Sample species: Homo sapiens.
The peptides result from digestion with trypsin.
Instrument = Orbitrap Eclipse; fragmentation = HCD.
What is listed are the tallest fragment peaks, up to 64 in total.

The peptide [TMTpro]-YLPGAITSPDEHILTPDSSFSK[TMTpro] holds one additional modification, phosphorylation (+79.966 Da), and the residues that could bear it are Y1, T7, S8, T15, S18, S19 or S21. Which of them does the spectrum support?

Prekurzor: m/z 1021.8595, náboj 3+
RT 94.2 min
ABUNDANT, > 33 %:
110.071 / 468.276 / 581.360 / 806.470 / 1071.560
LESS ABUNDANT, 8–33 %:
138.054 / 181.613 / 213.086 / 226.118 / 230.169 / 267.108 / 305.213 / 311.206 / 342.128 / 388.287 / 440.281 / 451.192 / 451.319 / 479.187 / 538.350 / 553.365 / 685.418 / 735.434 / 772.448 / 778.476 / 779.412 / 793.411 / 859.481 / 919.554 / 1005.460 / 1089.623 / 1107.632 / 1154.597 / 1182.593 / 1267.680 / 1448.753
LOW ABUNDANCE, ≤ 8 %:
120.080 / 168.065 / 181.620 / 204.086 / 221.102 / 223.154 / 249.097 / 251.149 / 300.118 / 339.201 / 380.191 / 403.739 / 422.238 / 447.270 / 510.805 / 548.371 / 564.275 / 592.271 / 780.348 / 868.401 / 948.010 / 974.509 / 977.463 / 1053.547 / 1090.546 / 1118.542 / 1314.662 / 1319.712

Site: T15. Peptide: [TMTpro]-YLPGAITSPDEHILT[Phospho]PDSSFSK[TMTpro]. The fragment evidence, y5 at 859.481, y6 at 974.509 and y7 at 1071.560, agrees with T15 but not with S18. The evidence from y4 at 772.448, y5 at 859.481 and y7 at 1071.560 fits T15 and not S19. T15, not S21, is consistent with y2 at 538.350, y5 at 859.481 and y7 at 1071.560.

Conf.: 99%
What each peak is: [(110.07, "imm. H"), (120.08, "imm. F"), (213.09, "internal-PD"), (223.15, "internal-HI-28"), (226.12, "internal-PGA"), (249.10, "internal-EH-18"), (251.15, "internal-HI"), (267.11, "internal-EH"), (300.12, "internal-SPD"), (305.21, "intact tag"), (339.20, "internal-LPGA"), (342.13, "internal-PDE"), (380.19, "internal-EHI"), (440.28, "a1"), (451.32, "y1"), (468.28, "b1"), (479.19, "internal-PDEH"), (538.35, "y2"), (553.37, "a2"), (581.36, "b2"), (592.27, "internal-PDEHI"), (685.42, "y3"), (735.43, "b4"), (772.45, "y4"), (778.48, "a5"), (793.41, "b12^2"), (806.47, "b5"), (859.48, "y5"), (919.55, "b6"), (948.01, "b15-98^2"), (974.51, "y6"), (1053.55, "y7-18"), (1071.56, "y7"), (1089.62, "b8-18"), (1107.63, "b8"), (1154.60, "y8-98"), (1267.68, "y9-98"), (1319.71, "b10"), (1448.75, "b11")]